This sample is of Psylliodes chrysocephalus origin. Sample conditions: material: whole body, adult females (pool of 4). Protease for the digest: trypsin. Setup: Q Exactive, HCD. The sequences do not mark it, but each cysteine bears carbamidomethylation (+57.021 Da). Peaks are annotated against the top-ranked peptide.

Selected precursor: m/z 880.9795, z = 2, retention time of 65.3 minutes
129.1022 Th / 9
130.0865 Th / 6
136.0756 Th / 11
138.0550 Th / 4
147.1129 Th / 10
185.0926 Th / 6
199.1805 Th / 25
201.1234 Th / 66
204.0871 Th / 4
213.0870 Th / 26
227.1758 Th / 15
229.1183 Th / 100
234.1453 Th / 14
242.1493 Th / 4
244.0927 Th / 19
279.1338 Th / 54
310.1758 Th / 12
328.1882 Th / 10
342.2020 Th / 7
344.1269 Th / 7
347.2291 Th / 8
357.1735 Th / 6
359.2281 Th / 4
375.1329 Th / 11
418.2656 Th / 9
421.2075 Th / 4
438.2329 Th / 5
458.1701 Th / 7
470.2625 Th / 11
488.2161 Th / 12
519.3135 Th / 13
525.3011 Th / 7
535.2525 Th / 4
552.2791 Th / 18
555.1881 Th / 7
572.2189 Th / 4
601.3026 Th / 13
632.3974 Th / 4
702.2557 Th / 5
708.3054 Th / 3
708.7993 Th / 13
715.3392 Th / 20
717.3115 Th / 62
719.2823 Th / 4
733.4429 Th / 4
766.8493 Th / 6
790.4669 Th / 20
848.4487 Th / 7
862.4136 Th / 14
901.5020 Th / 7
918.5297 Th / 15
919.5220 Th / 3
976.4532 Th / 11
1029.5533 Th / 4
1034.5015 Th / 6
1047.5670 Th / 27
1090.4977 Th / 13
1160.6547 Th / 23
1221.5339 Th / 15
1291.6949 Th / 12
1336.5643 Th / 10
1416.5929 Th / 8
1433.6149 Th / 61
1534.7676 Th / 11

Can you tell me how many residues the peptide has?
16 residues long.

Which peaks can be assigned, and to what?
y10 (1047.5670) | a2 (199.1805) | y11 (1160.6547) | y8 (790.4669) | b2 (227.1758) | y9 (918.5297) | y2 (234.1453) | y5 (519.3135) | b5 (601.3026) | y12 (1291.6949) | int IDQM (488.2161) | b4 (470.2625) | int DQM (375.1329) | y14 (1534.7676) | y1 (147.1129) | y1-H2O (129.1022) | y4 (418.2656) | y3 (347.2291) | y9-NH3 (901.5020) | b3 (342.2020) | y1-NH3 (130.0865) | y10-H2O (1029.5533) | y7 (733.4429) | y6 (632.3974)

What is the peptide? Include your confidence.
LIDQMLEQGTITALSK
P(correct): 99%
Likely interfering peptide: DLVPDMNNFYNQYK/2 at m/z 880.90, with b2 (229.1183) | y2 (310.1758) | b3 (328.1882) | y3 (438.2329) | y4 (552.2791) | y5 (715.3392) | y6 (862.4136) | y7 (976.4532) | y8 (1090.4977) | y9 (1221.5339) | y10 (1336.5643) | y11 (1433.6149)